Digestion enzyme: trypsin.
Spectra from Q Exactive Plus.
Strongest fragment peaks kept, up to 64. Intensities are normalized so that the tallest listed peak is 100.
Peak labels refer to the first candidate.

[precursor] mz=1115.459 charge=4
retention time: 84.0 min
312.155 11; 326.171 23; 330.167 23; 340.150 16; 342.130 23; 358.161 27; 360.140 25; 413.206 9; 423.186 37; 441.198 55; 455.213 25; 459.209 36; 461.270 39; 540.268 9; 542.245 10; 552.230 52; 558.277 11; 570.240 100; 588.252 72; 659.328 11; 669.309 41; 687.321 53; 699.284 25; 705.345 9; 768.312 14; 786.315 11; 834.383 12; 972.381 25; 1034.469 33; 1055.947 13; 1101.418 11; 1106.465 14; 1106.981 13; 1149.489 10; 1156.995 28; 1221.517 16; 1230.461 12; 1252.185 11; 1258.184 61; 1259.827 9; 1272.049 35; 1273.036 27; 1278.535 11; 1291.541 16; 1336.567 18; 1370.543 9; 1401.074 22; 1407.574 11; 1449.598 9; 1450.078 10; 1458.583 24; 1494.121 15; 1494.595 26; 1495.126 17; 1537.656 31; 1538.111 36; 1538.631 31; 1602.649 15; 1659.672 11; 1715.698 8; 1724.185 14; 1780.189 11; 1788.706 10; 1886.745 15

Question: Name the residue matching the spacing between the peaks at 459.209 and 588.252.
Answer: Delta = 129.043; match: glutamate (E) (residue mass 129.043).

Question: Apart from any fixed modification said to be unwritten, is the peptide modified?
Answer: No modifications to list.

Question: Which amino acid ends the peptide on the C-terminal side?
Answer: Lysine, written K.

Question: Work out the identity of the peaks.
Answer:
326.171 internal EVP
330.167 a3
340.150 b3-H2O
342.130 internal ETE-H2O
358.161 b3
360.140 internal ETE
441.198 b4-H2O
455.213 internal PVEE
459.209 b4
461.270 y4
558.277 y5-H2O
570.240 b5-H2O
588.252 b5
659.328 a6
669.309 b6-H2O
687.321 b6
699.284 internal PVEEDE
705.345 y6
834.383 y7
1034.469 y9
1055.947 y18++
1106.465 y19++
1149.489 y10
1156.995 y20++
1221.517 y21++
1258.184 y33+++
1272.049 y22++
1278.535 y11
1336.567 y23++
1401.074 y24++
1407.574 y12
1449.598 y25-H2O++
1450.078 y25-NH3++
1458.583 y25++
1494.121 y26++
1537.656 y27++
1659.672 y29++
1715.698 y30-NH3++
1724.185 y30++
1780.189 y31-NH3++
1788.706 y31++
1886.745 y33++

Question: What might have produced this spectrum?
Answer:
  EVETEVPVEEDESADEETETTSTEEEKEEDAEEEDGEKK - 99%

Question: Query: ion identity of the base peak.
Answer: m/z 570.240 is identified as b5-H2O, representing the first 5 residues (EVETE), charge 1+ after loss of water.